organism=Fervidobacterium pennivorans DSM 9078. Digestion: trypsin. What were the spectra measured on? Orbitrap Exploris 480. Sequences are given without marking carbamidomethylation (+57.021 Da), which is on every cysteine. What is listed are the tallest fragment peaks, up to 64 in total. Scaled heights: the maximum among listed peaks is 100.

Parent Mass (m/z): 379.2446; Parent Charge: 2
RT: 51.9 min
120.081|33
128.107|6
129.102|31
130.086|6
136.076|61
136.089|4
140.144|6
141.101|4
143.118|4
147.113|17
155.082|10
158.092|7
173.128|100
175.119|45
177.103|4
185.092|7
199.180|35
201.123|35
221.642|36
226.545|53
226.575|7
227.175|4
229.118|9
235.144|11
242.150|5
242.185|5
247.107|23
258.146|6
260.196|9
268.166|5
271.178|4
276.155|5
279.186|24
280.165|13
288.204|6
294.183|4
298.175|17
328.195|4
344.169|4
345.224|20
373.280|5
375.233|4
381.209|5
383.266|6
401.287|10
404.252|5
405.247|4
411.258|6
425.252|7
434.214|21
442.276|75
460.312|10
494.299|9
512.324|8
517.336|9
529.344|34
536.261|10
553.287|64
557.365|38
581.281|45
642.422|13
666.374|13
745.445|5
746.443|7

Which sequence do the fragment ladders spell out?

The neutral mass calculated from the precursor m/z 379.2446 and charge 2+ is 756.475 Da.

We read the y series from the C-terminus, starting from water plus a proton (19.018):
y1 147.113: +128.095 = K
y2 260.196: +113.083 = L/I
y3 373.280: +113.084 = L/I
y4 460.312: +87.032 = S
y5 557.365: +97.053 = P
Between the last y ion and the whole peptide (MH+): 200.12 = a gap that fits L/I + S, or T + V (order open)

We read the b series from the N-terminus, starting from a proton (1.007):
b2 201.123: +200.116 = a gap that fits L/I + S, or T + V (order open)
b3 298.175: +97.052 = P

Putting the steps together: [gap 200.116]PSLLK. This is not a full sequence. Any L could be I.

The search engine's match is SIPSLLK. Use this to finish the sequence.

The gap of 200.116 is SI, calculated 200.116.
Calculated mass 756.475 Da; observed 756.475 Da.

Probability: 0.99
Ions assigned:
- 173.13: a2
- 557.37: y5
- 201.12: b2
- 129.10: y1-18
- 279.19: y5^2
- 298.18: b3
- 147.11: y1
- 280.17: b3-18
- 460.31: y4
- 260.20: y2
- 130.09: y1-17
- 411.26: int. IPSL
- 242.19: y2-18
- 373.28: y3
Likely also present: RYGGFIPGIR (3+, m/z 379.22): y1 175.12, y2 288.20, y3 345.22, b4 434.21, y4 442.28, b5 581.28